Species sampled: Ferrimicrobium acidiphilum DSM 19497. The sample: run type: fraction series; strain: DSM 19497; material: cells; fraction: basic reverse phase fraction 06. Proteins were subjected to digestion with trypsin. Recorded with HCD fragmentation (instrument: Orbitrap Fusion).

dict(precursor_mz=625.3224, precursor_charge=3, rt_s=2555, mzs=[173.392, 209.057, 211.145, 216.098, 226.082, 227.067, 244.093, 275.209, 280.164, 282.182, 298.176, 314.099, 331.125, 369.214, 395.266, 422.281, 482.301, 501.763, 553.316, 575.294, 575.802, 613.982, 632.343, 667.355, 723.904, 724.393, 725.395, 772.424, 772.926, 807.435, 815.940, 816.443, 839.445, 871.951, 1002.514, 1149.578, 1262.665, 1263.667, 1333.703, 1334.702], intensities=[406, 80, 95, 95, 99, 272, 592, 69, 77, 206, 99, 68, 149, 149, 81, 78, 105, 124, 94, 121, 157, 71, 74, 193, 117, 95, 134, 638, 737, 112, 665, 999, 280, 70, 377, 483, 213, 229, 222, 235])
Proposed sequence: DQSPLALFYNTAMFKK (prob. 99%)
Elemental formula: C87H132N20O24S
Mass error: +0.5 ppm
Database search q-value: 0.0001
Protein: Multiple sugar-binding protein (msmE, A0A0D8FU92)
Precursor neutral mass: 1872.945 Da
Order taken from the database: D1-Q2, T11-A12
Annotated peaks: y14^2 M+1 = 816.443; y13^2 M+1 = 772.926; y14^2 = 815.940; y13^2 = 772.424; b2 = 244.093; b10 = 1149.578; y8 = 1002.514; y7 = 839.445; b2-NH3 = 227.067; y11 M+1 = 1334.702; y10 M+1 = 1263.667; y11 = 1333.703; y10 = 1262.665; internal-PLA = 282.182; y11^2 = 667.355; y9^2 M+1 = 575.802; internal-SPLA = 369.214; b3 = 331.125; b7 = 725.395; y8^2 = 501.763; y9^2 = 575.294; y12^2 = 723.904; y14-NH3^2 = 807.435; internal-SPL = 298.176; b2-H2O = 226.082; internal-PL = 211.145; a2 = 216.098; y4 = 553.316; internal-PLAL = 395.266; y3 = 422.281; internal-SPL-H2O = 280.164; y2 = 275.209; b3-NH3 = 314.099